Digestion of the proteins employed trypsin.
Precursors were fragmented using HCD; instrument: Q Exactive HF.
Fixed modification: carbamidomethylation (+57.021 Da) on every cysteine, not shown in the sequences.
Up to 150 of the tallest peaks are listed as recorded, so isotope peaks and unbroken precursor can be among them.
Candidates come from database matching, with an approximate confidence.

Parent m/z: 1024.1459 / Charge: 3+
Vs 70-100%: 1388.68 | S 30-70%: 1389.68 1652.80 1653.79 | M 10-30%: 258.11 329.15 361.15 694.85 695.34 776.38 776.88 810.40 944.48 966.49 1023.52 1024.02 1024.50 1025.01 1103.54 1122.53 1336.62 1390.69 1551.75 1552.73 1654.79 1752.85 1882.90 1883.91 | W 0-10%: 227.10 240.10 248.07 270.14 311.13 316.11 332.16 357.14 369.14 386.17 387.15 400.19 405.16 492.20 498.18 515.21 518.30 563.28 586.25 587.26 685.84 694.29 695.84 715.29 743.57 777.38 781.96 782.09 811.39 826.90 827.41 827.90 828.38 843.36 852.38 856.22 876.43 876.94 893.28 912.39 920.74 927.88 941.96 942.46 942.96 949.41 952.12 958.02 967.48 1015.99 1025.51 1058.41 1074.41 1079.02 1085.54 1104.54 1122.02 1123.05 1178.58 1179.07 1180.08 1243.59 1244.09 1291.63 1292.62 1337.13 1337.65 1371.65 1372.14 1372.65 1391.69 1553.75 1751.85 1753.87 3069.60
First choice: AEQAGEELSCIMVTYPSTHGVYEETIR, 99%
Modified residues: only the fixed ones
Precursor mass error: +3.2 ppm
Backbone bonds with an ion: 15 of 26
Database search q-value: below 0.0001
Measured neutral mass: 3069.416 Da
Order taken from the database: A1-Q3, G5-E6, S9-I11, S17-T18, G20-V21, Y22-E23, E24-R27
Interpreted peaks:
m/z 240.10: internal-EQ-H2O
m/z 248.07: internal-SC
m/z 258.11: internal-EQ
m/z 311.13: b3-H2O
m/z 316.11: internal-GEE
m/z 329.15: b3
m/z 332.16: internal-MVT
m/z 361.15: internal-LSC
m/z 386.17: internal-EQAG
m/z 387.15: internal-AGEE
m/z 400.19: b4
m/z 405.16: internal-CIM
m/z 492.20: internal-SCIM
m/z 518.30: y4
m/z 586.25: b6
m/z 685.84: y12-H2O²⁺
m/z 694.85: y12²⁺
m/z 695.34: y12²⁺ M+1
m/z 695.84: y12²⁺ M+2
m/z 715.29: b7
m/z 776.38: y13²⁺
m/z 776.88: y13²⁺ M+1
m/z 777.38: y13²⁺ M+2
m/z 810.40: y6
m/z 826.90: y14²⁺
m/z 828.38: b8
m/z 876.43: y15²⁺
m/z 876.94: y15²⁺ M+1
m/z 941.96: y16²⁺
m/z 942.46: y16²⁺ M+1
m/z 942.96: y16²⁺ M+2
m/z 966.49: y8
m/z 1058.41: b10-NH3
m/z 1085.54: y9-H2O
m/z 1103.54: y9
m/z 1104.54: y9 M+1
m/z 1122.02: y19²⁺
m/z 1178.58: y20²⁺
m/z 1179.07: y20²⁺ M+1
m/z 1291.63: y11
m/z 1371.65: y24²⁺
m/z 1388.68: y12
m/z 1389.68: y12 M+1
m/z 1390.69: y12 M+2
m/z 1391.69: y12 M+3
m/z 1551.75: y13
m/z 1652.80: y14
m/z 1653.79: y14 M+1
m/z 1654.79: y14 M+2
m/z 1751.85: y15
m/z 1752.85: y15 M+1
m/z 1882.90: y16
m/z 1883.91: y16 M+1